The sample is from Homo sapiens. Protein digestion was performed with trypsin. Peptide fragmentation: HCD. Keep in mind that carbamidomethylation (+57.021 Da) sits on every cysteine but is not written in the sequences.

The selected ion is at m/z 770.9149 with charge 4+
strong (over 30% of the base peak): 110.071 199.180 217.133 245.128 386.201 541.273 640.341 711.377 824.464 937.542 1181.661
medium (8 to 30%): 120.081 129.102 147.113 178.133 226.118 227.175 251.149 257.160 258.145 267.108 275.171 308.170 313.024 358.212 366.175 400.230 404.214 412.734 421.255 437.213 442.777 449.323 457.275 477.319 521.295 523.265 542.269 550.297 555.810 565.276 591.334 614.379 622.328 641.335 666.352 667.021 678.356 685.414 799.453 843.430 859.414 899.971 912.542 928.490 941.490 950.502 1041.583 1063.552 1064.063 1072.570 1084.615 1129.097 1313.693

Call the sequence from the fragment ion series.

With m/z 770.9149 and charge 4+, the precursor has a neutral mass of 3079.630 Da.

Stepping through the y ions from the C-terminus, beginning from water plus a proton (19.018):
y1 147.113: +128.095 = K
y2 275.171: +128.058 = Q
y3 404.214: +129.043 = E
y4 541.273: +137.059 = H
y5 640.341: +99.068 = V
y6 711.377: +71.036 = A
y7 824.464: +113.087 = L/I
y8 937.542: +113.078 = L/I
y9 1084.615: +147.073 = F
y10 1181.661: +97.046 = P
Step from the last y ion to MH+: 1898.98 = a gap, left open

Here is the b series, read from the N-terminus and starting from a proton (1.007):
b2 227.175: +226.168 = perhaps L/I + L/I
b4 477.319: +250.144 = tentatively H + L/I, order unknown
b5 614.379: +137.060 = H
b6 685.414: +71.035 = A
b7 799.453: +114.039 = N
b8 912.542: +113.089 = L/I
b9 1041.583: +129.041 = E
b? 1313.693: +272.110 = a gap, left open

Given the precursor mass, the b ion at 1313.693 and the y ion at 1181.661 break bonds that are 586.29 apart: a gap, left open

Reading, N- to C-terminus: [226.168 Da][250.144 Da]HANLE[272.110 Da][586.29 Da]PFLLAVHEQK (unresolved stretches are given as masses). L is written for L/I.

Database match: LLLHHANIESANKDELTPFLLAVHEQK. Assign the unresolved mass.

LL weighs 226.168, for the gap of 226.168.
LH weighs 250.143, for the gap of 250.144.
SAN weighs 272.112, for the gap of 272.110.
KDELT weighs 586.296, for the gap of 586.29.
Peptide mass: 3079.645 Da (calculated).

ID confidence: very strong
Fragment ions: 711.377: y6, 824.464: y7, 541.273: y4, 640.341: y5, 217.133: int PF-CO, 937.542: y8, 1181.661: y10, 245.128: int PF, 199.180: a2, 386.201: y3-H2O, 110.071: imm(H), 1041.583: b9, 227.175: b2, 591.334: y10++, 950.502: b17++, 358.212: int PFL, 1072.570: b19++, 437.213: int AVHE, 400.230: b7++, 912.542: b8, 258.145: y2-NH3, 267.108: int HE, 129.102: y1-H2O, 799.453: b7, 275.171: y2, 685.414: b6, 477.319: b4, 614.379: b5, 1064.063: b19-H2O++ isotope, 1084.615: y9, 404.214: y3, 666.352: b18+++, 899.971: b16++, 257.160: y2-H2O, 521.295: b9++, 147.113: y1, 449.323: a4, 366.175: int VHE, 308.170: int AVH, 523.265: y4-H2O, 843.430: b15++, 1063.552: b19-H2O++, 251.149: int LH, 622.328: y5-H2O, 412.734: y7++, 555.810: b10-H2O++, 1129.097: b20++, 421.255: int LAVH, 120.081: imm(F), 1313.693: b12